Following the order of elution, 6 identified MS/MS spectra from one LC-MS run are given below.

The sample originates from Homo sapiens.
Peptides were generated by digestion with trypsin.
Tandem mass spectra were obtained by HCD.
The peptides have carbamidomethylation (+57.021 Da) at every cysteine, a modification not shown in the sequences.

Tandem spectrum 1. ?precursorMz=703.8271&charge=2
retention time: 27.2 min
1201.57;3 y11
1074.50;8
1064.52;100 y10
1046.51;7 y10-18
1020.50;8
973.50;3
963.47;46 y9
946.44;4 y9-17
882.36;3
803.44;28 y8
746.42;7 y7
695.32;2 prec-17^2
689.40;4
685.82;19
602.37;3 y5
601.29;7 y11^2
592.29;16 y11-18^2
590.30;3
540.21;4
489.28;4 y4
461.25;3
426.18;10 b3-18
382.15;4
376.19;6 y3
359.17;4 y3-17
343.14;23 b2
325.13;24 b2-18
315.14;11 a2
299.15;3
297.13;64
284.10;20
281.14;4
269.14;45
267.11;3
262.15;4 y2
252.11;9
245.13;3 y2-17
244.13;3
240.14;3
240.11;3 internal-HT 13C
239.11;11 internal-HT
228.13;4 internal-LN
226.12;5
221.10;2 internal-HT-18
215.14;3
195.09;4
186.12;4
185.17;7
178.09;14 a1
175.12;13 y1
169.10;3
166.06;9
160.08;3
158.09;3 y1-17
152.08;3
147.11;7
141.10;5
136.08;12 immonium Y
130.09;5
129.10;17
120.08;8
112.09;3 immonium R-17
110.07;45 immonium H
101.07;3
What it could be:
- [Acetyl]-YHTCGGSLLNSR 99%

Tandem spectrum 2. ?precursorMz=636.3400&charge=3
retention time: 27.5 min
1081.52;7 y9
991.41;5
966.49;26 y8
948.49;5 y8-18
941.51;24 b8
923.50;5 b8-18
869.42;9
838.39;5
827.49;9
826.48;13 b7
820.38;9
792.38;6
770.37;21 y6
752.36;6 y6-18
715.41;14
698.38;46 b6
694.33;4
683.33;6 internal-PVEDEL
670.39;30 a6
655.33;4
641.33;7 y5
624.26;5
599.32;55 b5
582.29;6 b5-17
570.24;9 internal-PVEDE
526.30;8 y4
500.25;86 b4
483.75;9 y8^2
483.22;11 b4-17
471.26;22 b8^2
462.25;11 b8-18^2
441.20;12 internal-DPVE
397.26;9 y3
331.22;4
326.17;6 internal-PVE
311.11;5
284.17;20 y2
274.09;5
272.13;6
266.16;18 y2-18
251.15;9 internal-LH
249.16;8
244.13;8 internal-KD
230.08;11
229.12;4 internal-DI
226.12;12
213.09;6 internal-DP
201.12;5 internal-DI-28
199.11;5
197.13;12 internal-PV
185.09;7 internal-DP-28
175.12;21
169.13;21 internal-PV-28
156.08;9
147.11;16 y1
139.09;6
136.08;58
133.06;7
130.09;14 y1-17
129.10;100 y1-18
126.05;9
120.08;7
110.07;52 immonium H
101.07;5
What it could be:
- RDIDVVKDPVEDELHK 90%

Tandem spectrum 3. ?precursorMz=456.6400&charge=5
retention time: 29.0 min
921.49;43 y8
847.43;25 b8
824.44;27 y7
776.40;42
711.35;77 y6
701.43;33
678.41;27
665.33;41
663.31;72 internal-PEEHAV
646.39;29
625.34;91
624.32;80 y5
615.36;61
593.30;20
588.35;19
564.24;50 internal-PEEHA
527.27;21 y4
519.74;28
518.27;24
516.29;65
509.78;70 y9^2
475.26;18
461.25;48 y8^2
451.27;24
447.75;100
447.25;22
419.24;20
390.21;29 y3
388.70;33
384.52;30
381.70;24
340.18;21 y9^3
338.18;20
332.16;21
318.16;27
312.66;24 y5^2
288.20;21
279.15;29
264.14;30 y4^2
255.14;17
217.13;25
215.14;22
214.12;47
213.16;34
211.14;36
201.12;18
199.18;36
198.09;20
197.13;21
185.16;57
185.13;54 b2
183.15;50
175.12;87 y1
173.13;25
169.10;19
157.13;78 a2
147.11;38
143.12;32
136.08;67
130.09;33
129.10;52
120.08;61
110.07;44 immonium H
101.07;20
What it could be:
- IAPEEHAVLVSDPPLSPHTNR 99%

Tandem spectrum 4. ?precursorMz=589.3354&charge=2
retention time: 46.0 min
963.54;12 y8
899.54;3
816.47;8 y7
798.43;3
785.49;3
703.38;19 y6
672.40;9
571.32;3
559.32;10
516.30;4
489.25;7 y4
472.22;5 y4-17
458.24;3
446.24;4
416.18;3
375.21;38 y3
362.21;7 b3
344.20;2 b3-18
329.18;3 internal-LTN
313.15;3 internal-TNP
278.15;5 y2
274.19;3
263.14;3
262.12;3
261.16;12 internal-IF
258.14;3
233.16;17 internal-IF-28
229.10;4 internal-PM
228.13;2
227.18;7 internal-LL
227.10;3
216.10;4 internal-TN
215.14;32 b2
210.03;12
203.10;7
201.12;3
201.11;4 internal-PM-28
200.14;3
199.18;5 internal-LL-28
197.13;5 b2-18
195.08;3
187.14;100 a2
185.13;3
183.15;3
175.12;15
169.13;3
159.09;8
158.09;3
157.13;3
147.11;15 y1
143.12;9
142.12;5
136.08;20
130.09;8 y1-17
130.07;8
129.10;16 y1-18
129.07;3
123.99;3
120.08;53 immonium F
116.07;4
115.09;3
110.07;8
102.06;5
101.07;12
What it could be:
- TIFLLTNPMK 99%

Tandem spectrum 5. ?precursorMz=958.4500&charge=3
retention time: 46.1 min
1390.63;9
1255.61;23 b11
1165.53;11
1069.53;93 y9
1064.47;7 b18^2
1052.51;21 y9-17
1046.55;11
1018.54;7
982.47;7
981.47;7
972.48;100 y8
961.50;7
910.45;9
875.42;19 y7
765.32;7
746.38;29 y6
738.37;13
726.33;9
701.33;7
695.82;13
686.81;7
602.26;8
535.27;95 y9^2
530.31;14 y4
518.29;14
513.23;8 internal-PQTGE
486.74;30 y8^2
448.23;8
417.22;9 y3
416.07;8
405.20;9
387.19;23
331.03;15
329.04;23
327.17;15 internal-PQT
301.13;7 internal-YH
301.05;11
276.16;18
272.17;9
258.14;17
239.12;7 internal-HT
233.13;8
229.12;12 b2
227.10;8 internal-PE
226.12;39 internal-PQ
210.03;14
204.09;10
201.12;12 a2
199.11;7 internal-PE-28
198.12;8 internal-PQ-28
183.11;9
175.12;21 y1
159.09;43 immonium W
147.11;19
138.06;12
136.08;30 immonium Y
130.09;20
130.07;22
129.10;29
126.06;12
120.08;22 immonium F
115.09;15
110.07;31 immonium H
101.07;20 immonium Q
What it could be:
- IDPQTGEIYHTTFDWPPESEIQNR 90%

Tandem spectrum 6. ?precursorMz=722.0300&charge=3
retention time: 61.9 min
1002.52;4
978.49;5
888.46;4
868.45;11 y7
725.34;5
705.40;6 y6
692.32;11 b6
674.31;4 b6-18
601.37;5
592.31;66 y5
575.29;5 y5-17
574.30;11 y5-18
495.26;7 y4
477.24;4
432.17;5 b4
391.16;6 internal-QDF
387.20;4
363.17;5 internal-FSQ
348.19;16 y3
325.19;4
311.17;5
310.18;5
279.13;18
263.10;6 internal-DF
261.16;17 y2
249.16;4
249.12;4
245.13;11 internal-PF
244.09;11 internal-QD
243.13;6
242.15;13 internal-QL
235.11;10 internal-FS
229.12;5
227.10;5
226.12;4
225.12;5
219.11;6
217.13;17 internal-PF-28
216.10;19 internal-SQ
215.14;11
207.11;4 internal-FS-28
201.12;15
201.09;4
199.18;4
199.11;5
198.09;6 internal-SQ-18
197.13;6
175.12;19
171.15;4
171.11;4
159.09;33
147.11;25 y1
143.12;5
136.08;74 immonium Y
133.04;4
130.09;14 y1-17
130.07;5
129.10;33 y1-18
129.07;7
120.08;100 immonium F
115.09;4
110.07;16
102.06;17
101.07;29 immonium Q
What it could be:
- TSQDFLFSQLQYLPFSNK isolated at M+1 90%